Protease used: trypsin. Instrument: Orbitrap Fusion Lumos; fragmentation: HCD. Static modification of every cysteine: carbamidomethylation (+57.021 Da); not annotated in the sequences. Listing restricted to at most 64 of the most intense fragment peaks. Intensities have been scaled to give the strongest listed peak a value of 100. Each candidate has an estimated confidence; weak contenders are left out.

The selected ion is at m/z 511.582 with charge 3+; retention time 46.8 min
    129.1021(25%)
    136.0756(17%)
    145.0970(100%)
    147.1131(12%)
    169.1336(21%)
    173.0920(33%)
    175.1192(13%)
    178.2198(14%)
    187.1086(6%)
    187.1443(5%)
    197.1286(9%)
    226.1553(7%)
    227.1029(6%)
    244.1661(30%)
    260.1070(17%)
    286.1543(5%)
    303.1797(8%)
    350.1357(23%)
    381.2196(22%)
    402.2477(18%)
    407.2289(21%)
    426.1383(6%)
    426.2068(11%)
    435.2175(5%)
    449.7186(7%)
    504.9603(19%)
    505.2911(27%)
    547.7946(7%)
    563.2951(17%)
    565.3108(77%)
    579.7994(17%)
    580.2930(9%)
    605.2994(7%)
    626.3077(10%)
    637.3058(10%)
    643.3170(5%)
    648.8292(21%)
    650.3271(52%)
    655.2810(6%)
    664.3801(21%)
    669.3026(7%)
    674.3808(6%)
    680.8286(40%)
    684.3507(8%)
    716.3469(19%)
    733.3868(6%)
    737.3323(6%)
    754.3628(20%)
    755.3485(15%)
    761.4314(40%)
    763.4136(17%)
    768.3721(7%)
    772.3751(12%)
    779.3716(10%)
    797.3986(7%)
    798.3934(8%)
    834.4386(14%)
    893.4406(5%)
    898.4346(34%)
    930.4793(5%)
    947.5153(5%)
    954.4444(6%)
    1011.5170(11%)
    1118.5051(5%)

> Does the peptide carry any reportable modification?
Yes, it has oxidation on M9.

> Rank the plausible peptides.
TASDFITKM(+15.99)DYPK
Confidence in the match: 0.99
Not ruled out: none in contention

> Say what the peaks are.
129.1021 [y1-H2O+]; 136.0756 [immonium Y]; 145.0970 [a2+]; 147.1131 [y1+]; 173.0920 [b2+]; 226.1553 [y2-H2O+]; 244.1661 [y2+]; 350.1357 [int(SDF)]; 407.2289 [y3+]; 449.7186 [y7++]; 547.7946 [y9-CH4SO++]; 579.7994 [y9++]; 637.3058 [y10++]; 648.8292 [y11-CH4SO++]; 669.3026 [y5+]; 680.8286 [y11++]; 684.3507 [y12-CH4SO++]; 716.3469 [y12++]; 733.3868 [y6-CH4SO+]; 779.3716 [y6-H2O+]; 797.3986 [y6+]; 834.4386 [y7-CH4SO+]; 898.4346 [y7+]; 947.5153 [y8-CH4SO+]; 1011.5170 [y8+]

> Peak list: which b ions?
b2.